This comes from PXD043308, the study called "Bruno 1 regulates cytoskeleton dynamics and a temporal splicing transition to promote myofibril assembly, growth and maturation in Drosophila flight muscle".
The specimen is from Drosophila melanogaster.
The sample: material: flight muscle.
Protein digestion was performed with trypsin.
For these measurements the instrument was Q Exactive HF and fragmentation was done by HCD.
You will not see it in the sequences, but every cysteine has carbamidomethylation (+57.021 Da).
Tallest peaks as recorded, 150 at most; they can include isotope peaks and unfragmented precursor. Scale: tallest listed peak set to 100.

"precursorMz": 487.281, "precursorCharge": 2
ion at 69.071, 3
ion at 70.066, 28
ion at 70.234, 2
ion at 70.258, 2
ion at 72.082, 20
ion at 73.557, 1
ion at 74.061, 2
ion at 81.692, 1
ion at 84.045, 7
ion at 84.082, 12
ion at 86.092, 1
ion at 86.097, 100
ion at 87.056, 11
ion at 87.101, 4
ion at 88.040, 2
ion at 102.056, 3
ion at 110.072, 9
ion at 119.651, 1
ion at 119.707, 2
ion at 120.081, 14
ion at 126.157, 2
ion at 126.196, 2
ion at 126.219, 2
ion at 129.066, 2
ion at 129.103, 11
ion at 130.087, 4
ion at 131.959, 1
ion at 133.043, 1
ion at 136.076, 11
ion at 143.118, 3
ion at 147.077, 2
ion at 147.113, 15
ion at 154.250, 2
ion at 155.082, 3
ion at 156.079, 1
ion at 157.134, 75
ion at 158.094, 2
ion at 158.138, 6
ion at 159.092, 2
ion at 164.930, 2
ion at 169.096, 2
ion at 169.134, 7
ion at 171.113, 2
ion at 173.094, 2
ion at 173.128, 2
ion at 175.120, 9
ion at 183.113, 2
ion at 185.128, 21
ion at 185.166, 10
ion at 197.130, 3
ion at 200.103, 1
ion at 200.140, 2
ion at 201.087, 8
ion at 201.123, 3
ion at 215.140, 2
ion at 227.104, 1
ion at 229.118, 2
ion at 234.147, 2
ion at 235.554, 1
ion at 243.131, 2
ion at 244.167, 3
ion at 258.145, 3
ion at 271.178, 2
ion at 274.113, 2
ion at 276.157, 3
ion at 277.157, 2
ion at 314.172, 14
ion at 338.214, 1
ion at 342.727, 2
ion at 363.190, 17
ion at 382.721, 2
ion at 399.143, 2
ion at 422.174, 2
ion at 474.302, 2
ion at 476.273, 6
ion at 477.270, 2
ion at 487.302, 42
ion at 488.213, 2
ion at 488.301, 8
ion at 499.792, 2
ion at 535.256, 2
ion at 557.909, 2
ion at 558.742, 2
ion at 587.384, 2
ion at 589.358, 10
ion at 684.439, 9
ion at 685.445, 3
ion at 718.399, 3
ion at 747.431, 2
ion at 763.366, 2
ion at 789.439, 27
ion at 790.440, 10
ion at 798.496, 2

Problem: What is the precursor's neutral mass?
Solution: 972.547 Da; that is (m/z − 1.00728) times 2.

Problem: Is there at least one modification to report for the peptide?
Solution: No, there is none to report.

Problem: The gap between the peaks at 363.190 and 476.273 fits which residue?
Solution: The distance between the peaks is 113.083, which fits the residue mass of leucine or isoleucine (L/I), 113.084.

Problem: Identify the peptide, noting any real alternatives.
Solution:
  AIAELISEK	0.99

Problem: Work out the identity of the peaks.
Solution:
84.045  imm E-H2O
84.082  imm K-NH3
86.097  imm L/I
87.101  imm L/I+i
102.056  imm E
129.103  y(1)-H2O
130.087  y(1)-NH3
147.113  y(1)
157.134  a(2)
158.138  a(2)+i
173.094  internal AE-CO
173.128  internal IS-CO
183.113  internal IS-H2O
185.128  b(2)
201.087  internal AE
201.123  internal IS
258.145  y(2)-H2O
276.157  y(2)
314.172  internal IAE
363.190  y(3)
476.273  y(4)
589.358  y(5)
718.399  y(6)
789.439  y(7)
790.440  y(7)+i

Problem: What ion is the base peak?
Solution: The signal at m/z 86.097 corresponds to imm L/I, namely the immonium ion of leucine or isoleucine.

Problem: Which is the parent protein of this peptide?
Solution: Transforming acidic coiled-coil protein, isoform K (tacc, A0A0B4JD97), residues 1163 to 1171; it is shared, with other genes numbering 1.